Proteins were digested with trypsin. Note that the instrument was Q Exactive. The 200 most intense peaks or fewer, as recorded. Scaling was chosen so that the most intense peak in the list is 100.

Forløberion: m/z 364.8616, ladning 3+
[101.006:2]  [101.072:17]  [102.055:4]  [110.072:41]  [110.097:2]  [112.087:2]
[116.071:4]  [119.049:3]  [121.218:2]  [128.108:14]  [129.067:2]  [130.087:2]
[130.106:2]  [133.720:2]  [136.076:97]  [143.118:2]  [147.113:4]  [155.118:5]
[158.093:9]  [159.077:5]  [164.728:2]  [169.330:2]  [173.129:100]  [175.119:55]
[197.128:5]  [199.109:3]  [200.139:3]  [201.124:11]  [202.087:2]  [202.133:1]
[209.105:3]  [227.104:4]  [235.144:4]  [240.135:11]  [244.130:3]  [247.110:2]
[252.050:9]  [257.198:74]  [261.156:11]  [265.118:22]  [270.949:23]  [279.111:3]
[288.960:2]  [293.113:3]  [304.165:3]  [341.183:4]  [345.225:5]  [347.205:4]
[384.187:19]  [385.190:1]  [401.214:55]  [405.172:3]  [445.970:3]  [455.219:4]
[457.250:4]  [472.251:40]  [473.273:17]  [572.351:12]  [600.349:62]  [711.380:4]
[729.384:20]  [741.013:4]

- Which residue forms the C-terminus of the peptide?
  R, that is, arginine.

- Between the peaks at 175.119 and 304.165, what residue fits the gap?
  It works out to 129.046, which fits glutamate (E) (residue mass 129.043).

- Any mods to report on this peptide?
  Modifications to report: none.

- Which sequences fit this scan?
  TVYEKAPER - 0.99

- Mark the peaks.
  102.055 (imm(E)), 112.087 (imm(R-NH3)), 136.076 (imm(Y)), 158.093 (y1-NH3), 173.129 (a2), 175.119 (y1), 199.109 (int. PE-CO), 200.139 (int. KA), 201.124 (b2), 227.104 (int. PE), 265.118 (int. YE-CO), 293.113 (int. YE), 304.165 (y2), 384.187 (y3-NH3), 385.190 (y3-NH3 iso1), 401.214 (y3), 455.219 (y4-NH3), 472.251 (y4), 600.349 (y5), 711.380 (y6-H2O), 729.384 (y6)